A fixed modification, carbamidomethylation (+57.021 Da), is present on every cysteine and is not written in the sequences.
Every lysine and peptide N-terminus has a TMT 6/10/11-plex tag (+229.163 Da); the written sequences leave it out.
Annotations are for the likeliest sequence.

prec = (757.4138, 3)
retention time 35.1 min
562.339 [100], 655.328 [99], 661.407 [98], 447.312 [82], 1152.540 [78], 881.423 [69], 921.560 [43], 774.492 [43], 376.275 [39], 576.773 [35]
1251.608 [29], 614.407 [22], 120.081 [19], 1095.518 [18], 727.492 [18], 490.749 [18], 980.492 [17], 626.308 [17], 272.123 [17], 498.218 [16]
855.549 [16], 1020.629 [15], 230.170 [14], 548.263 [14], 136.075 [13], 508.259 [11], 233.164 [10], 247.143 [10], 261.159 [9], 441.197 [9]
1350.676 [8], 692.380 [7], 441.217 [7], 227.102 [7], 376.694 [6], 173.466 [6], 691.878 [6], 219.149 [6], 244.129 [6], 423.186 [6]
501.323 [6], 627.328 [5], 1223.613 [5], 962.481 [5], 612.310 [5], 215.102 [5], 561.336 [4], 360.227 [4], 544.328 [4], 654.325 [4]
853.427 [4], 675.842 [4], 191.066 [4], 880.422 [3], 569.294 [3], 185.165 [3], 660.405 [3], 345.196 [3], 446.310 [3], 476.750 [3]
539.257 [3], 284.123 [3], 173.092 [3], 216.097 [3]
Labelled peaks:
  376.275 y1 +K
  447.312 y2 +A
  562.339 y3 +D
  661.407 y4 +V
  774.492 y5 +L
  921.560 y6 +F
  1020.629 y7 +V
  345.196 b1 +D
  508.259 b2 +Y
  655.328 b3 +F
  881.423 b5 +PE
  980.492 b6 +V
  544.328 y3-H2O
  962.481 b6-H2O
  627.328 a3
  853.427 a5
  215.102 int. VD
  219.149 int. VF-CO
  227.102 int. PE
  233.164 int. FL-CO
  247.143 int. VF
  261.159 int. FL
  360.227 int. VFL
  120.081 imm. F
  136.075 imm. Y
  230.170 tag ion
ID: DYFPEVNGVVFLVDAK, good
Mods: only the fixed ones; Elemental formula: C102[13C]8H166N20[15N]2O29; Theoretical neutral mass: 2269.2400 Da; Error: -9.0 ppm; Matched intensity: 63%; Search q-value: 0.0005; Protein: Small COPII coat GTPase SAR1 (CTHT_0024190, G0S5B2); Precursor neutral mass: 2269.220 Da

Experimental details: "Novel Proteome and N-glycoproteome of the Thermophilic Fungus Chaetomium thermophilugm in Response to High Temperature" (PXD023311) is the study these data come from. The sample comes from Thermochaetoides thermophila. Sample conditions: strain: CGMCC 3.17990; material: mycelium; medium: CCM medium; time: 3 days growth; temperature: 30, 50 and 55 °C mixed in one TMT set; fraction: 16. The digestion used trypsin. The fragmentation method was HCD, and the measurements were made on Q Exactive Plus.